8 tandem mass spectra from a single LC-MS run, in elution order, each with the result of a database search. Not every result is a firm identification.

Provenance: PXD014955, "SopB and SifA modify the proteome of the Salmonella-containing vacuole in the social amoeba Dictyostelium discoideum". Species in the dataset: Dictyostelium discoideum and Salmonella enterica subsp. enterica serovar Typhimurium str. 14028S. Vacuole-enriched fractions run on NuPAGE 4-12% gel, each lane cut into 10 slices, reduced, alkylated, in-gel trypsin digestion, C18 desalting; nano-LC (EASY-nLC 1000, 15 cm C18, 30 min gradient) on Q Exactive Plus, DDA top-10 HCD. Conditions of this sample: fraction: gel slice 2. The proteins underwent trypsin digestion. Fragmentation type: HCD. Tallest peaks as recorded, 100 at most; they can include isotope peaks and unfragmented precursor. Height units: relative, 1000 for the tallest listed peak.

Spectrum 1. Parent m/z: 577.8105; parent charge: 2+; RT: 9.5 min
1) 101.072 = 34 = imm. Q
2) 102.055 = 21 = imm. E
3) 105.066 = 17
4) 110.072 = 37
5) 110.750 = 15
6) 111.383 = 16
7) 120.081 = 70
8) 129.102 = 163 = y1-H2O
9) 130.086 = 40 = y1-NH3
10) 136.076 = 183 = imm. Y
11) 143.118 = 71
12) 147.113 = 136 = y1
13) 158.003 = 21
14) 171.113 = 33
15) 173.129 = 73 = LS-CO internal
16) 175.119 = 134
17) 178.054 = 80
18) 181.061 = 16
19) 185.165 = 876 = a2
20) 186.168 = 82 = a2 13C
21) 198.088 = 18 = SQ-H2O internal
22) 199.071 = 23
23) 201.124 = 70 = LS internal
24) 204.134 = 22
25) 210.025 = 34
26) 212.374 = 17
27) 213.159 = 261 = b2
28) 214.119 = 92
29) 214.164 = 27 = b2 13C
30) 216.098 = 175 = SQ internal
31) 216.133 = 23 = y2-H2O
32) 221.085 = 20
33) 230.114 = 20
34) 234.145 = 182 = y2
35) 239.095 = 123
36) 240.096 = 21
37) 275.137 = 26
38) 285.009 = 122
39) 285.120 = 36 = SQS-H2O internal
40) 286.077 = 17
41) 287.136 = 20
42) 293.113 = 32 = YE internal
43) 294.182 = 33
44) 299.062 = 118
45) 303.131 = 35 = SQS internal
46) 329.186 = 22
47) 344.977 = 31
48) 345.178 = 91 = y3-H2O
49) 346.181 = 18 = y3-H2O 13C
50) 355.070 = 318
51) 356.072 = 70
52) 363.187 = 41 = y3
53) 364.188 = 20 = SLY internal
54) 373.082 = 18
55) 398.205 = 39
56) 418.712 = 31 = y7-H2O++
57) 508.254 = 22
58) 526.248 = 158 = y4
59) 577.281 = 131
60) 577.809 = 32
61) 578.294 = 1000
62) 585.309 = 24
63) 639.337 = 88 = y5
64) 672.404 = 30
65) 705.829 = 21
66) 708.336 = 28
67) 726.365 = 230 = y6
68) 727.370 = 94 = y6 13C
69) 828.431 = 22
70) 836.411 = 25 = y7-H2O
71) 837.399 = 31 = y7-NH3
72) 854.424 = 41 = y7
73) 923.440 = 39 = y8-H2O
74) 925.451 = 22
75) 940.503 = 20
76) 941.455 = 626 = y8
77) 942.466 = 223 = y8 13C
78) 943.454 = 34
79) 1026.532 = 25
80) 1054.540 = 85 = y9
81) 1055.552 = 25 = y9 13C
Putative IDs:
1. VLSQSLYESK isolated at M+1	0.99
Protein: Poly [ADP-ribose] polymerase (DDB_G0286613, Q54LJ4)
Species: Dictyostelium discoideum

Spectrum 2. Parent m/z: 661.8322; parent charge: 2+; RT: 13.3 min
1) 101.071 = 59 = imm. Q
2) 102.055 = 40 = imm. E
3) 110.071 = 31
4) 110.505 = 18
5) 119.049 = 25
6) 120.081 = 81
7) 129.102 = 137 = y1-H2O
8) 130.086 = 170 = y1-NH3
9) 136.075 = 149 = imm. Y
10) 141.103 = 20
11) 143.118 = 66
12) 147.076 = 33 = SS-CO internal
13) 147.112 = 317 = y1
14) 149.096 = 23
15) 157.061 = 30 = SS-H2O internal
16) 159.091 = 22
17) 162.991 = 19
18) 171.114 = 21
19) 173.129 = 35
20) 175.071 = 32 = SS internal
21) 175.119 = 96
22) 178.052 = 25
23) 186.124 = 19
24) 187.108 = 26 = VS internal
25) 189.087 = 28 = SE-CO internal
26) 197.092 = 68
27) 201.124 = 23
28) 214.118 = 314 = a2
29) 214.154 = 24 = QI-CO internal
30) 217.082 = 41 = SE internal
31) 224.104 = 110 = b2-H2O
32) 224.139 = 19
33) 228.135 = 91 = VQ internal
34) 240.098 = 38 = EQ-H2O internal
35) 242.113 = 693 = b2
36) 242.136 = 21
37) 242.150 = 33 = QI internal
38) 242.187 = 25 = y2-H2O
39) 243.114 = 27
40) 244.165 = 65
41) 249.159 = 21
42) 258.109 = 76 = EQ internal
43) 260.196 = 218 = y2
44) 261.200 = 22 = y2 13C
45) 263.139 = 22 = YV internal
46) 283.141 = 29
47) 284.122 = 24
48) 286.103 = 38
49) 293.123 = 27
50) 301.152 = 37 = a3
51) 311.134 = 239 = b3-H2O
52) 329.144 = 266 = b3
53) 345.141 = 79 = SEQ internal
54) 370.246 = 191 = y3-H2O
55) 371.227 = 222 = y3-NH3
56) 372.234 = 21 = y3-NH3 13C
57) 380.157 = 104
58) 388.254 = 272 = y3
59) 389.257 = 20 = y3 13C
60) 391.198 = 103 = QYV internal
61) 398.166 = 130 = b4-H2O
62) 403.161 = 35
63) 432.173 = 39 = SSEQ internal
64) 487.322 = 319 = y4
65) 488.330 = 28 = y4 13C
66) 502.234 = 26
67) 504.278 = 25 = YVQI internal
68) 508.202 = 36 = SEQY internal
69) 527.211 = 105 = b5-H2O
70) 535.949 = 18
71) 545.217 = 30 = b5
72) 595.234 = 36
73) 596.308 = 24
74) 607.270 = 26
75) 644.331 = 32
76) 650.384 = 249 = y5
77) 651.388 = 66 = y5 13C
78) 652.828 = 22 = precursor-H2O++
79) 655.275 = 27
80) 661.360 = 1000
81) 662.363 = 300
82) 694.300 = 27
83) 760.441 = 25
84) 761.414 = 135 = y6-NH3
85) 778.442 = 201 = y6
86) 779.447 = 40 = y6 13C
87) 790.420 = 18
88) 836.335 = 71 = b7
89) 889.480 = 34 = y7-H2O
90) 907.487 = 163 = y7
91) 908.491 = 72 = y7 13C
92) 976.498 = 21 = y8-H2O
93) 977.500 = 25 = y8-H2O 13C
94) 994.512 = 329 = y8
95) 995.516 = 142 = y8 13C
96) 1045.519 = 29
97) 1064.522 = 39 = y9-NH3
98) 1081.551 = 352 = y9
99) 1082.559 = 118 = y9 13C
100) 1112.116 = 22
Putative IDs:
1. (fo)-NVSSEQYVQIK	0.90
Protein: Myosin-2 heavy chain (mhcA, P08799)
Species: Dictyostelium discoideum

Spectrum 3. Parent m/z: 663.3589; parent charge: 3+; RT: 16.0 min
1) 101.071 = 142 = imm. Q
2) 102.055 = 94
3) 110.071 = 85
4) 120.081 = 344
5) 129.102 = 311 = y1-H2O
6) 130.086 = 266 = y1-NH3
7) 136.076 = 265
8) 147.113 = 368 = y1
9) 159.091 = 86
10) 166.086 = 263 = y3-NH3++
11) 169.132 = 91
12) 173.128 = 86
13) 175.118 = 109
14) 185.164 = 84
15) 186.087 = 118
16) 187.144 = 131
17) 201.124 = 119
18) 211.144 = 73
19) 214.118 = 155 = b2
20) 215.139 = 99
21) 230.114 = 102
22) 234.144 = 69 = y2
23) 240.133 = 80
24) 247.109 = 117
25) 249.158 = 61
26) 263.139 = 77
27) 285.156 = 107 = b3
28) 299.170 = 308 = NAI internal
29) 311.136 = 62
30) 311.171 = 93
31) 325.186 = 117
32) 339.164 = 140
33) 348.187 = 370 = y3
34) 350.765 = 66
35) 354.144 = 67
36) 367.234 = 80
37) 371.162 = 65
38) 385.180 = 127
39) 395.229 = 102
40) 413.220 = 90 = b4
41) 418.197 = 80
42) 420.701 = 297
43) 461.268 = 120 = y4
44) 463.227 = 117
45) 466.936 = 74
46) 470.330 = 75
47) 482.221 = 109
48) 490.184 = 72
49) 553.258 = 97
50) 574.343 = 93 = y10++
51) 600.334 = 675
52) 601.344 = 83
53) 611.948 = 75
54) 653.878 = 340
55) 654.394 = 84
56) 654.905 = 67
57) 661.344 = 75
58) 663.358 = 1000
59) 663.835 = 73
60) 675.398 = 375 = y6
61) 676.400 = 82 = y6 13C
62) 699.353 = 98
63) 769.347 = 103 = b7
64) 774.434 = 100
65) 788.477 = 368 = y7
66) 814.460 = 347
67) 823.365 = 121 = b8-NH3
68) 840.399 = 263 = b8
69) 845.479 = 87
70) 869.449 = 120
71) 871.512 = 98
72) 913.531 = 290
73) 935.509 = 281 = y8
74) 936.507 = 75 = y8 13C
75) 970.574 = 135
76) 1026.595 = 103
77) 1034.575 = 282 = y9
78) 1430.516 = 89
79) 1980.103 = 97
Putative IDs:
1. VNAQQNNAIVM(ox)ITLINSK isolated at M+1	0.99
Protein: EGF-like domain-containing protein (DDB_G0270488, Q55E77)
Species: Dictyostelium discoideum

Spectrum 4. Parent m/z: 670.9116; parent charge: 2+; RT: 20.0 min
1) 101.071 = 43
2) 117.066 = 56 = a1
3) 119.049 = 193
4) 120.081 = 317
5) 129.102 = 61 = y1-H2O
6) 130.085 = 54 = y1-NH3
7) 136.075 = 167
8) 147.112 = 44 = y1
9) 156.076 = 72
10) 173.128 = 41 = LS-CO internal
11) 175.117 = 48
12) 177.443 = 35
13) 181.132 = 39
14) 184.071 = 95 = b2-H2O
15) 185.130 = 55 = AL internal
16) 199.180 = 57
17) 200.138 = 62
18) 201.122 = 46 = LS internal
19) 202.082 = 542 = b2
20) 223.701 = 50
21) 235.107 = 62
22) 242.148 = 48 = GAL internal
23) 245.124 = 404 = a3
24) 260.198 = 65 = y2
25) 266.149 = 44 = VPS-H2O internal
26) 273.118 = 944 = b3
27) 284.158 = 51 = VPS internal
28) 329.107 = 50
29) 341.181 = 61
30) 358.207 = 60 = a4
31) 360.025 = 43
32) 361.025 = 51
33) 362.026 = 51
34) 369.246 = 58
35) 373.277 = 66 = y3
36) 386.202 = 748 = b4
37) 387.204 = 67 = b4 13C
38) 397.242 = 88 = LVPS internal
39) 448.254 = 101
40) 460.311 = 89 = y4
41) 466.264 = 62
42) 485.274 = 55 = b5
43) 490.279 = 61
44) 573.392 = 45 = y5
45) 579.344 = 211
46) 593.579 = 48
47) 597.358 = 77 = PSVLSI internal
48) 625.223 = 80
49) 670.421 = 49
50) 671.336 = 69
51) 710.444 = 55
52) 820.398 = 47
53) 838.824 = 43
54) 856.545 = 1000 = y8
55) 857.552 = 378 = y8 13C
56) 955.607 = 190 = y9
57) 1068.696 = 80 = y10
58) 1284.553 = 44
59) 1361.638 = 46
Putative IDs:
1. (cam)-SGALVPSVLSIIK	0.70
2. anything else	0.30

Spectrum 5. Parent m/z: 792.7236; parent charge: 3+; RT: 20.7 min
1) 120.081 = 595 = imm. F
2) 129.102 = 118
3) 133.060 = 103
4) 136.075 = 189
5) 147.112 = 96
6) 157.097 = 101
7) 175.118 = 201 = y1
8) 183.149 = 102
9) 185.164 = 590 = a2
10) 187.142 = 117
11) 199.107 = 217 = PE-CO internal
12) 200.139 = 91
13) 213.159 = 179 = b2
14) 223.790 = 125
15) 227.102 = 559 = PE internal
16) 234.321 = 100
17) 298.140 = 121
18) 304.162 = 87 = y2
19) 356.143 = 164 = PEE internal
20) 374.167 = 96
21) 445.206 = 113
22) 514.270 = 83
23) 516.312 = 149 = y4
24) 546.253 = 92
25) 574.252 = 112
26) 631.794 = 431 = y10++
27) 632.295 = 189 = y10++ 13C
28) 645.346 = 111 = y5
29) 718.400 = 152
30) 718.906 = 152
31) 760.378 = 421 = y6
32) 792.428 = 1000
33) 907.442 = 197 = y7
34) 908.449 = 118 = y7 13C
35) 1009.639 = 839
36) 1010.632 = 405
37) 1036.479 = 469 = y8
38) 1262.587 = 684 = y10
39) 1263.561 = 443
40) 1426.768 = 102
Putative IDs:
1. VISGIELENASPEEFDELVER isolated at M+1	0.75
2. VISGIELEN(deam)ASPEEFDELVER	0.15
A deamidated peptide is hard to tell from a heavier isotope of the unmodified one.
Protein: Magnesium-transporting ATPase, P-type 1 (DDB_G0268810, Q55EN7)
Species: Dictyostelium discoideum

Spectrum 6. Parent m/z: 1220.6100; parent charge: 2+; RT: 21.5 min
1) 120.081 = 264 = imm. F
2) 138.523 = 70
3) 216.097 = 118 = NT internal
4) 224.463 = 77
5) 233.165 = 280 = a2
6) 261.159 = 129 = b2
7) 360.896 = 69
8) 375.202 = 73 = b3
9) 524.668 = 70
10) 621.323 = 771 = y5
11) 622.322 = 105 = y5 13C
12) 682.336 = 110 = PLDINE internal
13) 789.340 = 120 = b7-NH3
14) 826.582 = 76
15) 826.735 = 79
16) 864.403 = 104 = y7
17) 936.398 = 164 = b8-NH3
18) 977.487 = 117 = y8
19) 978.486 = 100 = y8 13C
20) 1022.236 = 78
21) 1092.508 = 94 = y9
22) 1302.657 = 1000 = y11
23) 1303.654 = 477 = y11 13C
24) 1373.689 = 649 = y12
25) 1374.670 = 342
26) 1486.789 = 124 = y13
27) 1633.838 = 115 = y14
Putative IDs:
1. FLNTNDTFIAPLDINEPTFEK isolated at M+1	0.95
Protein: S5 DRBM domain-containing protein (DDB_G0293090, Q54CA5)
Species: Dictyostelium discoideum

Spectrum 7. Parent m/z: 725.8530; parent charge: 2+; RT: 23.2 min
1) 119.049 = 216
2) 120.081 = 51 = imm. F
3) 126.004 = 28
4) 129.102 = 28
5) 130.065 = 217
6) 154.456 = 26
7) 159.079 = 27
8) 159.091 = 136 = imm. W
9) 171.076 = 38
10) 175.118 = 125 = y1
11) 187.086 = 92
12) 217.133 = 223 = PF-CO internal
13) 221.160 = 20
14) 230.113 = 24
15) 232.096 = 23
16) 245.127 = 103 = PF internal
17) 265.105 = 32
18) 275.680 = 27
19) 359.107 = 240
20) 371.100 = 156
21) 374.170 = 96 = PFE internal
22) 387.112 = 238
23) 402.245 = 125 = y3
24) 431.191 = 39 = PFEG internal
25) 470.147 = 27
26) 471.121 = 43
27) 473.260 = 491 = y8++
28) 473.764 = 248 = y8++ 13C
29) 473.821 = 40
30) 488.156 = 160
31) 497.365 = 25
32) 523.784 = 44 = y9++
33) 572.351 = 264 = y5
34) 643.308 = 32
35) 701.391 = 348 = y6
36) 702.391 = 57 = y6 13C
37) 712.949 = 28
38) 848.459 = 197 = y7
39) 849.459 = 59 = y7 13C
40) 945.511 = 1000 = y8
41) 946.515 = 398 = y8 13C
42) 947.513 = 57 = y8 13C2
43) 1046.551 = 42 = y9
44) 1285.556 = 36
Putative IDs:
1. C(cam)GWTPFEGLQVR isolated at M+1	0.99
Protein: Multifunctional protein pyr1-3 (pyr1-3, P20054)
Species: Dictyostelium discoideum

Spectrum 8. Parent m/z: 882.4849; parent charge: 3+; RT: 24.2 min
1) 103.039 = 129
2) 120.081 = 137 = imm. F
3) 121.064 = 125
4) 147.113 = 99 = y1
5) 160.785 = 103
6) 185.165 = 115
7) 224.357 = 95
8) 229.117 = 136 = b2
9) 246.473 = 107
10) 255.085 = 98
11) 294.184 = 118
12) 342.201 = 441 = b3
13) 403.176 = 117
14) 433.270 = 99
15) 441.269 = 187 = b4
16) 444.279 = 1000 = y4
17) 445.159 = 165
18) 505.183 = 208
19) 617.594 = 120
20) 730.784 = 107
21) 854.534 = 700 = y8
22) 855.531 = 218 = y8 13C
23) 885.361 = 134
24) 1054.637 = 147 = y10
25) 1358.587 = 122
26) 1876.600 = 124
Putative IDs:
1. EVLVFGNGAAM(ox)GAASVVSLPTLVPSLK isolated at M+2	0.50
2. EVLVFGN(deam)GAAM(ox)GAASVVSLPTLVPSLK isolated at M+1	0.40
A deamidated peptide is hard to tell from a heavier isotope of the unmodified one.
Protein: Regulator of chromosome condensation domain-containing protein (DDB_G0269934, Q55CR5)
Species: Dictyostelium discoideum